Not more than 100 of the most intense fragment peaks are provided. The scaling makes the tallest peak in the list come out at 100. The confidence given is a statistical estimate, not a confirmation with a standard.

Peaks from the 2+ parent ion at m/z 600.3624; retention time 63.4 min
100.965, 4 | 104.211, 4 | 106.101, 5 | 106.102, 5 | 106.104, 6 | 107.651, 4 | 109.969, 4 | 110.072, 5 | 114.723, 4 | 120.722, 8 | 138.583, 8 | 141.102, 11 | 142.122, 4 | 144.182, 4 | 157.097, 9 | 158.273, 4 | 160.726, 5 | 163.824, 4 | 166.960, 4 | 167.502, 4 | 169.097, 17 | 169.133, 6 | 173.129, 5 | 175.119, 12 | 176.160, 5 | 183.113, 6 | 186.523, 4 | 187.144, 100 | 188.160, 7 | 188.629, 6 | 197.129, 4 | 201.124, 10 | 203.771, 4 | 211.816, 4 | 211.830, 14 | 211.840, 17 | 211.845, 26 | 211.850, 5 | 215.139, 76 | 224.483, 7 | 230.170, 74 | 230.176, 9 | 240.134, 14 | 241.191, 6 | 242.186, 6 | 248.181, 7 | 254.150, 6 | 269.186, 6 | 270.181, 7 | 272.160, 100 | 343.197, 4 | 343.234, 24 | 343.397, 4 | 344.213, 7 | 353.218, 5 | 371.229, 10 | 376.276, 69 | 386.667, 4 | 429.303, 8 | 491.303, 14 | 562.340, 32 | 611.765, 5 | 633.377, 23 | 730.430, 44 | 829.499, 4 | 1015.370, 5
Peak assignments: 376.276 = y1, 491.303 = y2, 562.340 = y3, 633.377 = y4, 730.430 = y5, 829.499 = y6, 215.139 = b2, 272.160 = b3, 371.229 = b4, 197.129 = b2-H2O, 254.150 = b3-H2O, 353.218 = b4-H2O, 187.144 = a2, 343.234 = a4, 141.102 = int PA-CO, 157.097 = int GV, 169.097 = int PA, 240.134 = int PAA, 270.181 = int LGV, 230.170 = cleaved tag
Rank 1: TLGVVPAADK(+229.16)
Assignment confidence: secure, 99%
Theoretical neutral mass: 1198.7124 Da | Explained intensity: 69% | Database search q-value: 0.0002

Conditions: The analysed material came from Drosophila melanogaster. Enzyme: trypsin. Ion dissociation was performed by HCD.